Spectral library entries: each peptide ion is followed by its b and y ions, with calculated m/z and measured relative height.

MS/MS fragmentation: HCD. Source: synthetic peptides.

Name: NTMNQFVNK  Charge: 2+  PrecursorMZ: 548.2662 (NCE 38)
147.11 52 y1
216.10 51 b2
261.16 100 y2
347.14 8 b3
360.22 43 y3
375.20 8 y6^2
461.18 5 b4
507.29 43 y4
635.35 13 y5
749.39 40 y6
880.43 20 y7

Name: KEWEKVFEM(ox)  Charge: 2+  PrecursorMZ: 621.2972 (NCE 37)
166.05 100 y1
258.14 34 b2
295.10 19 y2
442.16 21 y3
444.22 30 b3
474.25 4 b7^2
541.23 6 y4
573.27 26 b4
669.33 23 y5
701.36 17 b5
798.37 15 y6
800.43 15 b6
947.50 6 b7
984.45 15 y7
1076.54 6 b8
1113.49 6 y8

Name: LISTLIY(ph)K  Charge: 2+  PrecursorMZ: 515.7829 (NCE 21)
147.11 2 y1
227.18 41 b2
314.21 6 b3
390.14 4 y2
402.70 3 y6^2
415.26 2 b4
459.24 2 y7^2
503.23 10 y3
528.34 3 b5
616.31 7 y4
717.36 9 y5
804.39 100 y6
917.47 5 y7

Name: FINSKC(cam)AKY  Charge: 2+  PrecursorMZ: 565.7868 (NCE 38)
182.08 20 y1
261.16 38 b2
271.13 2 y4^2
310.18 29 y2
375.20 10 b3
378.69 4 y6^2
435.71 11 y7^2
475.25 2 b8^2
492.25 14 y8^2
541.24 58 y4
590.33 3 b5
669.34 24 y5
750.36 6 b6
756.37 37 y6
821.40 6 b7
870.41 100 y7
983.50 12 y8